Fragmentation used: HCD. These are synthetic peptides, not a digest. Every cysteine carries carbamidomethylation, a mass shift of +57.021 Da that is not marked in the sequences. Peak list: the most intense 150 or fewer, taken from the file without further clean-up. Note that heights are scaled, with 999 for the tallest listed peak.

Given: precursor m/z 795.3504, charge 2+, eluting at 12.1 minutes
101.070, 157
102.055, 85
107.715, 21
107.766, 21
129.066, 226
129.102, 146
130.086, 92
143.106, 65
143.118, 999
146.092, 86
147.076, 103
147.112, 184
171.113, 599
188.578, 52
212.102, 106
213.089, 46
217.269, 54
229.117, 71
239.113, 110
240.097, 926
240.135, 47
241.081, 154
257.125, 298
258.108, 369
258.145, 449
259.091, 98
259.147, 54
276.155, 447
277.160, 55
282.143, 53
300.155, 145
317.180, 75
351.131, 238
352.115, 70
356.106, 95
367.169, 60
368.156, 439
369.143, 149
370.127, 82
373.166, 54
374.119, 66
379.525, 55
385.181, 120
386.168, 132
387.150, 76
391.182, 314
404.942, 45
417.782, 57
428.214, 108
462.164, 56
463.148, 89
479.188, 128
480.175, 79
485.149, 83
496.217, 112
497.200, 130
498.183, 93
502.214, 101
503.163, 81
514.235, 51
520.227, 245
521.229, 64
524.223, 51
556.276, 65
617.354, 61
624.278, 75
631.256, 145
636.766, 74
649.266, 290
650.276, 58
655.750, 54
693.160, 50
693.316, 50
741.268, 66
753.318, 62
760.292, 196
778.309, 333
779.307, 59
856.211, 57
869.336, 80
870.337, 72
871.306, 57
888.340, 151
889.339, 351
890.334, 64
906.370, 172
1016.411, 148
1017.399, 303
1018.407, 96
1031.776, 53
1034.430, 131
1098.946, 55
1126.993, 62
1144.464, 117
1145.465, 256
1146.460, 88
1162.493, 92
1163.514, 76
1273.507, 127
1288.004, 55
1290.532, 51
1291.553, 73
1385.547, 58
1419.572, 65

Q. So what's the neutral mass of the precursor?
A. 1588.686 Da, the result of (m/z minus 1.00728) times 2.

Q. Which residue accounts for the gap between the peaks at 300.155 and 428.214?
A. Between the peaks lies a gap of 128.059, matching glutamine (Q), for which the residue mass is 128.059.

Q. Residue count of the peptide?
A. 13 residues long.

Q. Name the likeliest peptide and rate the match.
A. AVEQQQQEEEDEK, probability 99%

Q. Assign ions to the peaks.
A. 101.070 (Q immonium); 102.055 (E immonium); 129.102 (y1-H2O); 130.086 (y1-NH3); 143.118 (a2); 147.112 (y1); 171.113 (b2); 229.117 (internal VE); 240.097 (internal EQ-H2O); 241.081 (internal EE-H2O); 257.125 (internal QQ); 258.108 (internal EQ); 258.145 (y2-H2O); 259.091 (internal EE); 259.147 (y2-H2O M+1); 276.155 (y2); 277.160 (y2 M+1); 282.143 (b3-H2O); 300.155 (b3); 356.106 (internal EED-H2O); 368.156 (internal EQQ-H2O); 369.143 (internal QEE-H2O); 373.166 (y3-H2O); 374.119 (internal EED); 385.181 (internal QQQ); 386.168 (internal EQQ); 387.150 (internal QEE); 391.182 (y3); 428.214 (b4); 502.214 (y4-H2O); 503.163 (internal EEED); 520.227 (y4); 521.229 (y4 M+1); 556.276 (b5); 631.256 (y5-H2O); 636.766 (y10-H2O++); 649.266 (y5); 760.292 (y6-H2O); 778.309 (y6); 779.307 (y6 M+1); 889.339 (y7-NH3); 890.334 (y7-NH3 M+1); 906.370 (y7); 1016.411 (y8-H2O); 1017.399 (y8-NH3); 1018.407 (y8-NH3 M+1); 1034.430 (y8); 1144.464 (y9-H2O); 1145.465 (y9-NH3); 1146.460 (y9-NH3 M+1); 1162.493 (y9); 1273.507 (y10-NH3); 1290.532 (y10); 1419.572 (y11)

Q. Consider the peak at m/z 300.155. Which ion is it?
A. m/z 300.155 corresponds to b3, i.e. the first 3 residues (AVE), charge 1+.

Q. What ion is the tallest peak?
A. That's a2 at m/z 143.118, in other words the first 2 residues (AV), charge 1+, minus CO.

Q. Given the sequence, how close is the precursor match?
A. Referenced to the computed m/z of 795.3499, the error is +0.6 ppm.

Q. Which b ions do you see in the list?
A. b2, b3, b4 and b5.